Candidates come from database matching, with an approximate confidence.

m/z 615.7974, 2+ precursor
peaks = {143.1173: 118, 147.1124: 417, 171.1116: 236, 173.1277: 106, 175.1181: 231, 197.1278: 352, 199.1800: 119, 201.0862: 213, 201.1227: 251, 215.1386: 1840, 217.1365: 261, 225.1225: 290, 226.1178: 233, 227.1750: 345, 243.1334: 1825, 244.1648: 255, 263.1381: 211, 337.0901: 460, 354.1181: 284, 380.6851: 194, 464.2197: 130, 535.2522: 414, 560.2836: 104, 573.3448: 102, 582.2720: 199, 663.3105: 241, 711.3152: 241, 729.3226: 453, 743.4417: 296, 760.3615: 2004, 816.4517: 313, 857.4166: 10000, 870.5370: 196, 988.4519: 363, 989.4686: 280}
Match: ELMPPQAGMEK (0.99)
Precursor error: +1.5 ppm
Intensity explained: 77%
Cleavages seen: 7 of 10
Protein's organism: Homo sapiens
Observed mass: 1229.580 Da
Marked peaks: 147.1124 is y1 | 464.2197 is y4 | 535.2522 is y5 | 663.3105 is y6 | 760.3615 is y7 | 380.6851 is y7++ | 857.4166 is y8 | 988.4519 is y9 | 243.1334 is b2 | 225.1225 is b2-H2O | 215.1386 is a2 | 226.1178 is internal-PQ | 582.2720 is internal-PPQAGM

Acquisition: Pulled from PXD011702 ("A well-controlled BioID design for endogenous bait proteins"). The sample comes from Homo sapiens. Protease: trypsin. Instrument used: Q Exactive. Note that fragments of known charge are reported as if singly charged.